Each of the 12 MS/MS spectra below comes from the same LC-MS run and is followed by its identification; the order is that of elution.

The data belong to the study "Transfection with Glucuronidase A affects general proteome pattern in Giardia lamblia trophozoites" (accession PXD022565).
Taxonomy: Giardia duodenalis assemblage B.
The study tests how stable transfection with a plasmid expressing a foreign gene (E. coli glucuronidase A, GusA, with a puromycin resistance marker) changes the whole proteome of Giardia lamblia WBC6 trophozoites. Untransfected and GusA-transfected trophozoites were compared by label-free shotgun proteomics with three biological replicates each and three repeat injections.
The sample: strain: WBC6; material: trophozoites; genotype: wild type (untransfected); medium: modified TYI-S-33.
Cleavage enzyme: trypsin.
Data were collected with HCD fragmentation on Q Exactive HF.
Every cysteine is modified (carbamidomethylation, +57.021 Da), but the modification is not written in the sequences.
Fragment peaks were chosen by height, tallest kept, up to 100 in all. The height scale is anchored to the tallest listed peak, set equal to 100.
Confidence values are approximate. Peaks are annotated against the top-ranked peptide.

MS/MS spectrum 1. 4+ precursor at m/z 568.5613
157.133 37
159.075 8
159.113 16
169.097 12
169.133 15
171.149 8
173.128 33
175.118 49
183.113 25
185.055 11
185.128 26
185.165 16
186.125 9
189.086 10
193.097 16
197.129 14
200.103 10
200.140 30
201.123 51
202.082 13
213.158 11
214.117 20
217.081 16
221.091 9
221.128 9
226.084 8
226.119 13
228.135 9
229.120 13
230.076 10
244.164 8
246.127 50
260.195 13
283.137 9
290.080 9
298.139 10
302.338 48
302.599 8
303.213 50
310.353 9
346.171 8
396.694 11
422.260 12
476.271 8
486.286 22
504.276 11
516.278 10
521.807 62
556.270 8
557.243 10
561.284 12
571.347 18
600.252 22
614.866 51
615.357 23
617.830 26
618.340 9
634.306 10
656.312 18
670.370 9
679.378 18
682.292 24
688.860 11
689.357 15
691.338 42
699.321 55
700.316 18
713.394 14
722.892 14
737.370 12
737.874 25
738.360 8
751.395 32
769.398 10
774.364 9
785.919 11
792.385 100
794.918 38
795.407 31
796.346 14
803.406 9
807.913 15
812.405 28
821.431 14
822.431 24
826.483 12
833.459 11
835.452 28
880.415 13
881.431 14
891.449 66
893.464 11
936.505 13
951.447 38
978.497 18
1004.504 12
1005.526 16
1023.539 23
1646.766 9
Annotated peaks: y1 (175.12) | y7^2 (422.26) | y8^2 (486.29) | y9^2 (521.81) | y10^2 (571.35) | y11^2 (614.87) | y12^2 (679.38) | y13^2 (722.89) | y14^2 (751.40) | y15^2 (794.92) | b2 (230.08) | b6^3 (228.14) | b16^2 (821.43) | y6-17 (713.39) | y7-17 (826.48) | y12-18^2 (670.37) | y15-18^2 (785.92) | y16-18^2 (835.45) | b11-18^2 (556.27) | b16-18^2 (812.41) | a2 (202.08)
Suggested sequence: DNKKPVSGSESVAQITANLRR at M+1
Estimated confidence: 0.99
Bond coverage: 12 of 20
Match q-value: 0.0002
Observed mass: 2270.216 Da (M+1 peak)

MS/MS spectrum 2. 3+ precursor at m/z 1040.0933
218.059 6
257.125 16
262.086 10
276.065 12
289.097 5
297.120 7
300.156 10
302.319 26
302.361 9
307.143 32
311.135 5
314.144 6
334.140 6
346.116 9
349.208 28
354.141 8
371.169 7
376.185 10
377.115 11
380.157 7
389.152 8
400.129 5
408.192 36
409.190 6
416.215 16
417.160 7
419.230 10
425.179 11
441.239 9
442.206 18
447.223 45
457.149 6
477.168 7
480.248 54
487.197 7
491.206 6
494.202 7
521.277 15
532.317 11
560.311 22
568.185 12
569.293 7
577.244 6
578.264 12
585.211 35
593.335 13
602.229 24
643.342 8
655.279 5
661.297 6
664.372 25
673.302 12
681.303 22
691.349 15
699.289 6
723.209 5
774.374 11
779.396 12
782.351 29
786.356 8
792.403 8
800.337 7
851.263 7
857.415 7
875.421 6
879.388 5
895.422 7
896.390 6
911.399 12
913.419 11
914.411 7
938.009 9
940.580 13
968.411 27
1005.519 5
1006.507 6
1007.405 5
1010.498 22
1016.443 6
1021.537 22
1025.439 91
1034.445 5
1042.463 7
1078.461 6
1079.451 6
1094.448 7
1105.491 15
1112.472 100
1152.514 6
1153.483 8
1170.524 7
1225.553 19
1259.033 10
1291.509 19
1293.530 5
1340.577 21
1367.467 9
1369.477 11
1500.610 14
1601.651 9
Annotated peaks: y2 (307.14) | y3 (408.19) | y4 (521.28) | y5 (681.30) | y6 (782.35) | y7 (911.40) | y8 (968.41) | y9 (1025.44) | y10 (1112.47) | y11 (1225.55) | y12 (1340.58) | y13 (1500.61) | y14 (1601.65) | b3 (257.13) | b4 (371.17) | b5 (442.21) | b6 (602.23) | b7 (699.29) | b8 (800.34) | b9 (913.42) | b10 (1042.46) | b12 (1170.52) | y10-18 (1094.45) | b4-17 (354.14) | b5-17 (425.18) | b6-17 (585.21) | b9-18 (895.42) | b9-17 (896.39) | b12-18 (1152.51) | b12-17 (1153.48) | internal-GC (218.06) | internal-TC (262.09) | internal-CD (276.07) | internal-AGC (289.10) | internal-LEG (300.16) | internal-QAN (314.14) | internal-NAC (346.12) | internal-TCD (377.12) | internal-PTLEGA (569.29)
Suggested sequence: GQANACPTLEGAGCETCDLSGGETCLTCK at M+1
Estimated confidence: 0.99
Bond coverage: 22 of 28
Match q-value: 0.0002
Observed mass: 3117.258 Da (M+1 peak)

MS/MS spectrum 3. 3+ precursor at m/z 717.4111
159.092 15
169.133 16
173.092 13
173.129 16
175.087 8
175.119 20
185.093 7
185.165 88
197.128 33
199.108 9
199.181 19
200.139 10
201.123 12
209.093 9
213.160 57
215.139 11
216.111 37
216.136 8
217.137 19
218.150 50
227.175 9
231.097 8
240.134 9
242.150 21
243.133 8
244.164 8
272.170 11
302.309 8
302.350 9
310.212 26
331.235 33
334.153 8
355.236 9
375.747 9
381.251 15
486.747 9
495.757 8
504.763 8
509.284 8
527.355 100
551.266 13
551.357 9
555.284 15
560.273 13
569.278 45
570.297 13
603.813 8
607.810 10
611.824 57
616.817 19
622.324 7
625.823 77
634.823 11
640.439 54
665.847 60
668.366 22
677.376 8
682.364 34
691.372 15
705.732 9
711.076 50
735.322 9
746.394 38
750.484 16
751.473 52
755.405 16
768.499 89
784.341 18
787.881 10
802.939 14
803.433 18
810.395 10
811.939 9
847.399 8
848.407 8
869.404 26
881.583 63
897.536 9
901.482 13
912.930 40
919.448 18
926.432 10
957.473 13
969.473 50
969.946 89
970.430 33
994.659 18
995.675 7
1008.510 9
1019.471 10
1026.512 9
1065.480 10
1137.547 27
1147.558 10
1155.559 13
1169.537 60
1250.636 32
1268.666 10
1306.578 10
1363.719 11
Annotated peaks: y2 (218.15) | y3 (331.24) | y5 (527.36) | y6 (640.44) | y7 (768.50) | y8 (881.58) | y9 (994.66) | y16^2 (897.54) | b9 (1026.51) | b10 (1155.56) | b11 (1268.67) | b11^2 (634.82) | b12^2 (691.37) | b13^2 (755.41) | b14^2 (811.94) | y2-18 (200.14) | y2-17 (201.12) | y7-17 (751.47) | b2-18 (209.09) | b5-18 (622.32) | b9-18 (1008.51) | b9-18^2 (504.76) | b10-18 (1137.55) | b10-18^2 (569.28) | b11-18 (1250.64) | b11-18^2 (625.82) | b12-18 (1363.72) | b12-18^2 (682.36) | b13-18^2 (746.39) | b14-18^2 (802.94) | b14-17^2 (803.43) | b16-17^2 (901.48) | a2 (199.11) | p-18^3 (711.08) | internal-PV-28 (169.13) | internal-PS (185.09) | internal-VI-28 (185.17) | internal-PV (197.13) | internal-LI-28 (199.18) | internal-VI (213.16) | internal-EL-28 (215.14) | internal-LI (227.18) | internal-TE (231.10) | internal-IQ (242.15) | internal-EL (243.13) | internal-LPV (310.21) | internal-LIQ (355.24) | internal-PVIA (381.25)
Suggested sequence: EPEKRPSTTELIQLPVIAK at M+1
Estimated confidence: 0.99
Bond coverage: 9 of 18
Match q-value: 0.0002
Protein: non-specific serine/threonine protein kinase (QR46_0876, A0A132NYC7)
Position in protein: 260-278
Observed mass: 2149.211 Da (M+1 peak)

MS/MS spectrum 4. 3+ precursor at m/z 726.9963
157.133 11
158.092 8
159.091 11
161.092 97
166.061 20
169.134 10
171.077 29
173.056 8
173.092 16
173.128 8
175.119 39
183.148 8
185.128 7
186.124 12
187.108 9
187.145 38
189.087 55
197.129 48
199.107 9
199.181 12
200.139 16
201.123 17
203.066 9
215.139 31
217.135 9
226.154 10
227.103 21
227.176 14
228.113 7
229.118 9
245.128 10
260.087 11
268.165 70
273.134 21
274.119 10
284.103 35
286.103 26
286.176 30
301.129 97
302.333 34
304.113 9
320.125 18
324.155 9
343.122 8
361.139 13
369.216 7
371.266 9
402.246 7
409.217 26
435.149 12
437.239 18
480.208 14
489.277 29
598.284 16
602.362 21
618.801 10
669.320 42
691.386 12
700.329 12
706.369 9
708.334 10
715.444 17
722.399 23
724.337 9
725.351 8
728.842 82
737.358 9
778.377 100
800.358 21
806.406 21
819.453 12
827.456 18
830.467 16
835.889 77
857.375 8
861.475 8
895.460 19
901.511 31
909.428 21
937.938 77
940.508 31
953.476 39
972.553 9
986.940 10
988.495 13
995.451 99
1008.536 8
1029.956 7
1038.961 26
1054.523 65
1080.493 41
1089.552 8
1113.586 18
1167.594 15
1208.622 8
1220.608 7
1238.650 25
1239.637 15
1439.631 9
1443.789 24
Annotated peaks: y1 (175.12) | y3 (409.22) | y5 (724.34) | y8 (1080.49) | y9^2 (618.80) | y10^2 (700.33) | y11^2 (728.84) | y12^2 (778.38) | y13^2 (835.89) | y14^2 (909.43) | y15^2 (937.94) | y16^2 (995.45) | y17^2 (1038.96) | b2 (189.09) | b3 (304.11) | b4 (361.14) | y1-17 (158.09) | y2-17 (245.13) | y16-17^2 (986.94) | y17-18^2 (1029.96) | b2-18 (171.08) | b3-18 (286.10) | b4-18 (343.12) | a2 (161.09) | internal-DG (173.06) | internal-SD (203.07) | internal-SDG (260.09) | internal-DGF (320.13) | internal-DGFD (435.15) | immonium W (159.09)
Suggested sequence: TSDGFDVGYRPMQWEFSR at M+1
Estimated confidence: 0.99
Bond coverage: 13 of 17
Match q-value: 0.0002
Observed mass: 2177.967 Da (M+1 peak)

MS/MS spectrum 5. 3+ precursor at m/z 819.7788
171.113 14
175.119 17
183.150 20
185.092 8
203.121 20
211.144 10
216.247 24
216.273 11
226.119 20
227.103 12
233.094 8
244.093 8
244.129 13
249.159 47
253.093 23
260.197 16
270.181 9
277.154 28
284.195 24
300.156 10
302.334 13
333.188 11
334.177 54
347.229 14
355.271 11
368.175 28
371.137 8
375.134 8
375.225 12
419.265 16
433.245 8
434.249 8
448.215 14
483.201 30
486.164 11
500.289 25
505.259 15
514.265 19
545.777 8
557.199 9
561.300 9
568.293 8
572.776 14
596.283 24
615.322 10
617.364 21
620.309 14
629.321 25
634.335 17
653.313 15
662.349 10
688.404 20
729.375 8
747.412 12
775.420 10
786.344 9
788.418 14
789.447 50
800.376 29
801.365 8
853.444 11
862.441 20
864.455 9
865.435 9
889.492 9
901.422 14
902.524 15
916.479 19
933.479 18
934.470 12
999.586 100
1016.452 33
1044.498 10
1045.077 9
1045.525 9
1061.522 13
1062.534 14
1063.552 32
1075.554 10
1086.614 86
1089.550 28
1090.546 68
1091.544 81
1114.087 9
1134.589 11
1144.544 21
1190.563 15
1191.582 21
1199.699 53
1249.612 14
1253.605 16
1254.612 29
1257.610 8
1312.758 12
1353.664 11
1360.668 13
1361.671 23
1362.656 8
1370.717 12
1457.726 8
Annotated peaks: y3 (347.23) | y6 (617.36) | y7 (688.40) | y8 (789.45) | y9 (902.52) | y10 (999.59) | y10^2 (500.29) | y11 (1086.61) | y12 (1199.70) | y20^2 (1045.08) | b3 (368.18) | b4 (483.20) | b5 (596.28) | b6 (653.31) | b7 (800.38) | b8 (901.42) | b9 (1016.45) | b10 (1144.54) | b10^2 (572.78) | b11 (1257.61) | b11^2 (629.32) | b12 (1370.72) | b13 (1457.73) | b13^2 (729.38) | b11-18^2 (620.31) | b12-17 (1353.66) | a2 (203.12) | a5 (568.29) | internal-KII (355.27)
Suggested sequence: VMHDLGFTDKIISPLTAGNVTVK at M+1
Estimated confidence: 0.99
Bond coverage: 16 of 22
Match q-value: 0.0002
Observed mass: 2456.315 Da (M+1 peak)

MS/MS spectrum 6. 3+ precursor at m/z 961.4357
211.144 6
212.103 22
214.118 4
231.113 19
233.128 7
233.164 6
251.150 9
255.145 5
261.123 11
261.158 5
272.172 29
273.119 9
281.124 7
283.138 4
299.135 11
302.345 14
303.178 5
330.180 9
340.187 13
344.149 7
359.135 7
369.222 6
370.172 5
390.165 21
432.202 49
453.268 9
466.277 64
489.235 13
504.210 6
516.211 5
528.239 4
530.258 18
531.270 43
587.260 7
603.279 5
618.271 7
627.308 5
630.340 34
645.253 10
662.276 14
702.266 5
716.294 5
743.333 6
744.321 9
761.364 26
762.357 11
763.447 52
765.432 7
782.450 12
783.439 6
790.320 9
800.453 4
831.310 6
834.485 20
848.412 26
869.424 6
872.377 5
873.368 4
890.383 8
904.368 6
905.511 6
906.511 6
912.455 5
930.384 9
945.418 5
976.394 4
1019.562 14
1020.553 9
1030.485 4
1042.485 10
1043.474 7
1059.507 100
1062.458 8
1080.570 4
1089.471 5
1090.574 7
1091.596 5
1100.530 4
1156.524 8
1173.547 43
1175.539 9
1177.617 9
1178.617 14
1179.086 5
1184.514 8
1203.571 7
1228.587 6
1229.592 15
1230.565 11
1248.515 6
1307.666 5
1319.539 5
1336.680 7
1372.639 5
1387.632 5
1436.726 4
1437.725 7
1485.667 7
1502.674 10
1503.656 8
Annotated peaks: y2 (272.17) | y3 (432.20) | y4 (531.27) | y5 (630.34) | y7 (848.41) | y9 (1059.51) | y9^2 (530.26) | y10 (1173.55) | y12 (1387.63) | y13 (1502.67) | b3 (273.12) | b4 (370.17) | b6 (662.28) | b8 (890.38) | y2-17 (255.15) | y8-17 (945.42) | y9-17 (1042.49) | y10-17 (1156.52) | b5-17 (516.21) | b6-17 (645.25) | b7-18 (743.33) | b7-17 (744.32) | b8-18 (872.38) | b8-17 (873.37) | b9-17 (930.38) | internal-NP (212.10) | internal-VN (214.12) | internal-PY-28 (233.13) | internal-PY (261.12) | internal-PNS-18 (281.12) | internal-ANP (283.14) | internal-PNS (299.14) | internal-PYE (390.17) | internal-PYEV (489.24) | internal-NPYE (504.21)
Suggested sequence: SANPYEVEGDW[Oxidation]IDDVNPNSMVVCPR at M+3
Estimated confidence: 0.90
Bond coverage: 13 of 24
Observed mass: 2881.285 Da (M+3 peak)

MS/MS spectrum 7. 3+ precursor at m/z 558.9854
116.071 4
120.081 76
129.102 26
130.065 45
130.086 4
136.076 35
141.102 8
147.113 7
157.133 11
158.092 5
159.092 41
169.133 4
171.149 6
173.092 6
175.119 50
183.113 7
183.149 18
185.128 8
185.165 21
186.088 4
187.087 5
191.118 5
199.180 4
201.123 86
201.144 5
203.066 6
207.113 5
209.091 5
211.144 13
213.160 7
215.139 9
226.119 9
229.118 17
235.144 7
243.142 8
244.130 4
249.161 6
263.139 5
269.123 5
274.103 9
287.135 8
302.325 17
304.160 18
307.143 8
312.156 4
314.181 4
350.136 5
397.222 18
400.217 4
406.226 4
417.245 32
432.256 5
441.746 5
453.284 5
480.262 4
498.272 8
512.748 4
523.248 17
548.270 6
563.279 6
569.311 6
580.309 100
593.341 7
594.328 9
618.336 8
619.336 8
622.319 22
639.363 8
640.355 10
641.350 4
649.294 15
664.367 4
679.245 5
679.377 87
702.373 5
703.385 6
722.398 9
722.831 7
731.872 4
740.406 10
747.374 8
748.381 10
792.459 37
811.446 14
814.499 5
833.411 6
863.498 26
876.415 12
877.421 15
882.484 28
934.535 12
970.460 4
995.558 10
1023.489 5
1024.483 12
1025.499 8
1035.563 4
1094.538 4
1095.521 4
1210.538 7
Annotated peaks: y1 (175.12) | y2 (304.16) | y3 (417.25) | y4 (580.31) | y5 (679.38) | y6 (792.46) | y7 (863.50) | y7^2 (432.26) | y8 (934.54) | b2 (243.14) | b4 (453.28) | b5 (639.36) | b6 (740.41) | b7 (811.45) | b7^2 (406.23) | b8 (882.48) | b8^2 (441.75) | b9 (995.56) | y1-17 (158.09) | y2-17 (287.14) | y3-17 (400.22) | y4-17 (563.28) | b2-17 (226.12) | b6-18 (722.40) | b7-18^2 (397.22) | internal-AL-28 (157.13) | internal-TA (173.09) | internal-PL-28 (183.15) | internal-AL (185.13) | internal-LV-28 (185.17) | internal-PL (211.14) | internal-LV (213.16) | internal-VY-28 (235.14) | internal-TAA (244.13) | internal-VY (263.14) | internal-PLWT (498.27) | internal-PLWTA (569.31) | immonium Y (136.08) | immonium W (159.09)
Suggested sequence: NKPLWTAALVYIER at M+1
Estimated confidence: 0.99
Bond coverage: 11 of 13
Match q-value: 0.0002
Observed mass: 1673.934 Da (M+1 peak)

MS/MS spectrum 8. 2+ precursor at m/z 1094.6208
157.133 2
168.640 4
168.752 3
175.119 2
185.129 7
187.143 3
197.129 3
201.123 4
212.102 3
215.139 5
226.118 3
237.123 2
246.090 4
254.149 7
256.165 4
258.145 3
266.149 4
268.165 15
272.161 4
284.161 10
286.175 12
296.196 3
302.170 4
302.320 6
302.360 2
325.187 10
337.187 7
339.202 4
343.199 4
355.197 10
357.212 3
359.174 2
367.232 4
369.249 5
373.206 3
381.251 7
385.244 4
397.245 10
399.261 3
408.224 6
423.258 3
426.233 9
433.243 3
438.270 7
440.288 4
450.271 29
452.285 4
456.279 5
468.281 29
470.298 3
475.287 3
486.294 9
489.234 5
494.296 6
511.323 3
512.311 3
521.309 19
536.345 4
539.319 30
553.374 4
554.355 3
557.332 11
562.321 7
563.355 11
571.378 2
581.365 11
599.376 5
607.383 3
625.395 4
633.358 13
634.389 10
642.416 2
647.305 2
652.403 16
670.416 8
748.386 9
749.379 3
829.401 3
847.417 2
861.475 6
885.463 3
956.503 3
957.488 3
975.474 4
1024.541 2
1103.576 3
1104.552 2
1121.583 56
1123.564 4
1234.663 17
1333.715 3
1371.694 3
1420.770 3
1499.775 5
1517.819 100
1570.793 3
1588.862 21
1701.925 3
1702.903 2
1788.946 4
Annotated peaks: y4 (475.29) | y5 (562.32) | y6 (633.36) | y7 (748.39) | y8 (861.48) | y9 (1024.54) | y10 (1121.58) | y11 (1234.66) | y13 (1420.77) | y14 (1517.82) | y15 (1588.86) | y16 (1701.93) | b2 (185.13) | b3 (286.18) | b4 (399.26) | b5 (486.29) | b6 (599.38) | b7 (670.42) | y2-17 (258.15) | y10-18 (1103.58) | y10-17 (1104.55) | b3-18 (268.17) | b4-18 (381.25) | b5-18 (468.28) | b6-18 (581.37) | b7-18 (652.40) | a2 (157.13) | a6 (571.38) | a7 (642.42) | internal-LT-28 (187.14) | internal-LT-18 (197.13) | internal-LS (201.12) | internal-LT (215.14) | internal-SLA-18 (254.15) | internal-PSV-18 (266.15) | internal-SLA (272.16) | internal-PSV (284.16) | internal-TLS (302.17) | internal-APSV (355.20) | internal-LSLA (385.24) | internal-PSVI (397.25) | internal-PYLD (489.23) | internal-PSVIP (494.30) | internal-PYLDAS (647.31)
Suggested sequence: ALTLSLAPSVIPYLDASSLQK at M+1
Estimated confidence: 0.99
Bond coverage: 15 of 20
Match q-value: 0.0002
Observed mass: 2187.227 Da (M+1 peak)

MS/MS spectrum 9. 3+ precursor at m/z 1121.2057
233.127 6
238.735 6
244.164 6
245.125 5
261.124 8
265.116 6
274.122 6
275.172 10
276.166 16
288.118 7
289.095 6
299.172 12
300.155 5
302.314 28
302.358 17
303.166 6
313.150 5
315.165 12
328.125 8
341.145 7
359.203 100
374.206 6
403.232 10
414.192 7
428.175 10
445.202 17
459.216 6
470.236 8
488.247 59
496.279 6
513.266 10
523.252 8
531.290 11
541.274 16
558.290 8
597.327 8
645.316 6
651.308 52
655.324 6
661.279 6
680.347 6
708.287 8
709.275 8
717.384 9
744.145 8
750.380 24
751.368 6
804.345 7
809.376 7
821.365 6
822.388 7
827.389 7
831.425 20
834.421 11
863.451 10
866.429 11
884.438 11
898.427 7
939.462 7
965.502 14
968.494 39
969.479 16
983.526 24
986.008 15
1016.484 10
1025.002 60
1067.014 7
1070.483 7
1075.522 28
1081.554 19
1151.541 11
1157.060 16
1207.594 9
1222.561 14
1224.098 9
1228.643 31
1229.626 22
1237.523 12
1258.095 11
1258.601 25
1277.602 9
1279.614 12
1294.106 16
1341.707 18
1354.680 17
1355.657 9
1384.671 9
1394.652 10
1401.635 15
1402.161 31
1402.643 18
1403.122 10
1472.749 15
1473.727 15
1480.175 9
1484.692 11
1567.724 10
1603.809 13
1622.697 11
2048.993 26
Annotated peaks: y3 (275.17) | y4 (403.23) | y5 (531.29) | y7 (717.38) | y7^2 (359.20) | y8 (831.43) | y9 (968.49) | y10 (1081.55) | y11 (1228.64) | y12 (1341.71) | y13 (1472.75) | y14 (1603.81) | y15^2 (866.43) | y18 (2048.99) | y18^2 (1025.00) | y19^2 (1075.52) | y20^2 (1157.06) | y21^2 (1222.56) | y22^2 (1258.10) | y25^2 (1401.64) | b3 (315.17) | b5 (459.22) | b6 (558.29) | b7 (645.32) | y18-17^2 (1016.48) | y19-17^2 (1067.01) | b9-18 (827.39) | b10-18 (898.43) | internal-AAM (274.12) | internal-SEA (288.12) | y22^2 M+1 (1258.60)
Suggested sequence: INSSGVSEAAMYTPYGQMMIFIHNSVQQGAK at M+2
Estimated confidence: 0.99
Bond coverage: 21 of 30
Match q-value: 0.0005
Observed mass: 3360.595 Da (M+2 peak)

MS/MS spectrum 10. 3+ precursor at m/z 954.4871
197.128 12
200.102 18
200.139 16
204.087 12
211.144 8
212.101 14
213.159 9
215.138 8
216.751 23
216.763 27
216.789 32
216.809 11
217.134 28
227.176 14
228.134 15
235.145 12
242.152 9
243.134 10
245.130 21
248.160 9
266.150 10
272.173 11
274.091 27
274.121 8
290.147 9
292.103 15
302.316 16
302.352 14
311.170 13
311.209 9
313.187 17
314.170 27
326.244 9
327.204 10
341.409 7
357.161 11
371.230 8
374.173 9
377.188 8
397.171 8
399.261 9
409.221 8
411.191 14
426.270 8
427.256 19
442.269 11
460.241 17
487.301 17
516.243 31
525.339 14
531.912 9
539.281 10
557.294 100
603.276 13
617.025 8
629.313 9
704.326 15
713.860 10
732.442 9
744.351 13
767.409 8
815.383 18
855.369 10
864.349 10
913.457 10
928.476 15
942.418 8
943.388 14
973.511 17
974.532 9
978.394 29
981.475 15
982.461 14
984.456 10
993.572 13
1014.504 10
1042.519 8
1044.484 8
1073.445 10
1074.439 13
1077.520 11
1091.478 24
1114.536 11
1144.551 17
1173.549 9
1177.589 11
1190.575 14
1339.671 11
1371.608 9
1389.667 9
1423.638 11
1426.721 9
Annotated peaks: y2 (290.15) | y4 (516.24) | y5 (603.28) | y6 (704.33) | y7 (864.35) | y8 (978.39) | y9 (1091.48) | b8 (973.51) | y9-17 (1074.44)
Suggested sequence: LGHLFYLEPNVLAMAVLNCTSPEDR at M+2
Estimated confidence: 0.85
Bond coverage: 8 of 24
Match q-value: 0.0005
Observed mass: 2860.439 Da (M+2 peak)

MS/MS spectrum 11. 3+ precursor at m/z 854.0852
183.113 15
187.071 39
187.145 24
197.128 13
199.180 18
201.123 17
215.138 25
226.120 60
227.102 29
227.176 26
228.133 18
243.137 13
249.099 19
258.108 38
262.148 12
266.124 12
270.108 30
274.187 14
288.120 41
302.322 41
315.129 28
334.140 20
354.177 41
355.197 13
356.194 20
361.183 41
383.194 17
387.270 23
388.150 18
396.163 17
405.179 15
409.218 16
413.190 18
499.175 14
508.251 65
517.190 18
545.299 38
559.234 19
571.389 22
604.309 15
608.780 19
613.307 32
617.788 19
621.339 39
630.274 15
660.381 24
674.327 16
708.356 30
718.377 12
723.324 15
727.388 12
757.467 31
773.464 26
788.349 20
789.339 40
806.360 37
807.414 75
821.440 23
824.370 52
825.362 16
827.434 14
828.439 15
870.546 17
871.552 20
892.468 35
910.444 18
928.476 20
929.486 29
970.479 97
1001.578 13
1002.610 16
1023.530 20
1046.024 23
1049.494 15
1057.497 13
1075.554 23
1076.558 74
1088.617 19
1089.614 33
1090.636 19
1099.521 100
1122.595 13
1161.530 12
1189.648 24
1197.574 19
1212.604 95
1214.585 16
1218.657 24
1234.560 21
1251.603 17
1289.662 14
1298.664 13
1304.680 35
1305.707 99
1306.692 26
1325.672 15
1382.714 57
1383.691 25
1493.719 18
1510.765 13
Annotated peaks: y3 (361.18) | y4 (508.25) | y5 (621.34) | y6 (807.41) | y7 (970.48) | y8 (1099.52) | y9 (1212.60) | y10 (1325.67) | y11 (1382.71) | y12 (1510.77) | b2 (266.12) | b3 (413.19) | b5 (723.32) | b6 (824.37) | b8 (1049.49) | b10 (1234.56) | b10^2 (617.79) | b11^2 (674.33) | y5-17 (604.31) | y15-17^2 (910.44) | b2-17 (249.10) | b3-17 (396.16) | b4-17 (559.23) | b6-18 (806.36) | b10-18^2 (608.78) | internal-FGE (334.14) | internal-PQQ (354.18)
Suggested sequence: QHFYFTPQQGLLEYWLFGER at M+1
Estimated confidence: 0.99
Bond coverage: 14 of 19
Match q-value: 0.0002
Protein: Kinase/ CMGC DYRK (QR46_1381, A0A132NX57)
Position in protein: 1169-1188
Observed mass: 2559.234 Da (M+1 peak)

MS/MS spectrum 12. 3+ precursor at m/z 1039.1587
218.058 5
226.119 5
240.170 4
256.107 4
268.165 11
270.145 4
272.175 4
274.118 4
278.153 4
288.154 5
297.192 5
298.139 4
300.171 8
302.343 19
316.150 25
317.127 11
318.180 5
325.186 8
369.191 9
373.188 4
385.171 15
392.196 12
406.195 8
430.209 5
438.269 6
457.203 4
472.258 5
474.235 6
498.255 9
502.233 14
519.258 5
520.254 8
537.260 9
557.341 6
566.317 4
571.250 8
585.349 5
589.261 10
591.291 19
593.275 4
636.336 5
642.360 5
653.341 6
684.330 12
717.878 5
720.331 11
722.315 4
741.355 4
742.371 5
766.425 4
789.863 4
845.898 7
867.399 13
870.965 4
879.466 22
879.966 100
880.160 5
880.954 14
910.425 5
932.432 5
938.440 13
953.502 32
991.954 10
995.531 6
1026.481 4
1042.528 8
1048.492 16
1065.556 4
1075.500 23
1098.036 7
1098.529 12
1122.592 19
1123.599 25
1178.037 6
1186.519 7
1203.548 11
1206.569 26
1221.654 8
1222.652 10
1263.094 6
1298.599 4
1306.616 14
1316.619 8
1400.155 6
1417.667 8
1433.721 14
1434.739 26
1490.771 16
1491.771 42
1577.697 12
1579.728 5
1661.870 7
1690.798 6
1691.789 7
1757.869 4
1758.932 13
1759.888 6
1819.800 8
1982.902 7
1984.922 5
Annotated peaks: y2 (278.15) | y3 (392.20) | y4 (520.25) | y5 (591.29) | y6 (720.33) | y7 (867.40) | y8 (938.44) | y9 (1075.50) | y10 (1203.55) | y11 (1316.62) | y12 (1417.67) | y13 (1577.70) | y14 (1690.80) | y14^2 (845.90) | y15^2 (910.43) | y16 (1982.90) | y16^2 (991.95) | y17^2 (1048.49) | y18^2 (1098.04) | y19^2 (1178.04) | y20^2 (1206.57) | y21^2 (1263.09) | y22^2 (1306.62) | b3 (316.15) | b4 (502.23) | b5 (589.26) | y10-17 (1186.52) | y10-18^2 (593.28) | b3-18 (298.14) | b5-18 (571.25) | b6-18 (684.33) | b7-18 (741.36) | a3 (288.15) | a4 (474.24) | internal-GCV (317.13) | internal-CVL (373.19) | internal-LYE (406.20) | internal-LGCV (430.21) | y18^2 M+1 (1098.53) | y14 M+1 (1691.79)
Suggested sequence: SDIWSLGCVLYEICTLQHAFEAQNMK at M+2
Estimated confidence: 0.99
Bond coverage: 22 of 25
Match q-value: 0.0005
Protein: non-specific serine/threonine protein kinase (QR46_2266, A0A132NUI1)
Position in protein: 192-217
Observed mass: 3114.454 Da (M+2 peak)